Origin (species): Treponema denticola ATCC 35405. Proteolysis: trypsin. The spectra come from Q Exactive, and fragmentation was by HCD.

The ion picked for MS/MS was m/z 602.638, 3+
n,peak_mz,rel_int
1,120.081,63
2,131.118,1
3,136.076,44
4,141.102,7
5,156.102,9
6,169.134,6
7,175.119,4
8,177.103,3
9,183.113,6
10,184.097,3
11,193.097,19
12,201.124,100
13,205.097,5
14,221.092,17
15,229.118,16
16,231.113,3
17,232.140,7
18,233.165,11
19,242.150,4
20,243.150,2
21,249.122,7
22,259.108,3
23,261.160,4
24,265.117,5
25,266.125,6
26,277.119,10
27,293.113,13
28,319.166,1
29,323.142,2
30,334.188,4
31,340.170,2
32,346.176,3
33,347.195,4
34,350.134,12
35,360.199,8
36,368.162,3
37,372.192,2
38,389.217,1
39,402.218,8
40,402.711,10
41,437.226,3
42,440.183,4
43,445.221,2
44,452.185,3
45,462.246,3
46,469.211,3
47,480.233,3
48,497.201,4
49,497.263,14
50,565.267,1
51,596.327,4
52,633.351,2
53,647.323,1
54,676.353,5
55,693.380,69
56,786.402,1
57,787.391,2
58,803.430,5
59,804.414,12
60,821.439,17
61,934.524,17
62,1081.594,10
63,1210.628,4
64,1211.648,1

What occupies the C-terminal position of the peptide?
Arginine, i.e. R.

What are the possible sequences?
DIFGYEFIQPVHQGR (99%)

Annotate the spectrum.
120.081 -> immonium F, 136.076 -> immonium Y, 175.119 -> y1, 177.103 -> int FG-28, 193.097 -> int GY-28, 201.124 -> a2, 205.097 -> int FG, 221.092 -> int GY, 229.118 -> b2, 232.140 -> y2, 233.165 -> int IF-28, 242.150 -> int IQ, 249.122 -> int EF-28, 259.108 -> int EF-18, 261.160 -> int IF, 265.117 -> int YE-28, 266.125 -> int HQ, 277.119 -> int EF, 293.113 -> int YE, 334.188 -> int PVH, 347.195 -> y6(2+), 350.134 -> int GYE, 360.199 -> y3, 368.162 -> int FGY, 389.217 -> int FIQ, 402.711 -> y7-17(2+), 440.183 -> int YEF, 462.246 -> int QPVH, 480.233 -> y4-17, 497.201 -> int FGYE, 497.263 -> y4, 596.327 -> y5, 676.353 -> y6-17, 693.380 -> y6, 804.414 -> y7-17, 821.439 -> y7, 934.524 -> y8, 1081.594 -> y9, 1210.628 -> y10

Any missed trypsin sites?
Zero.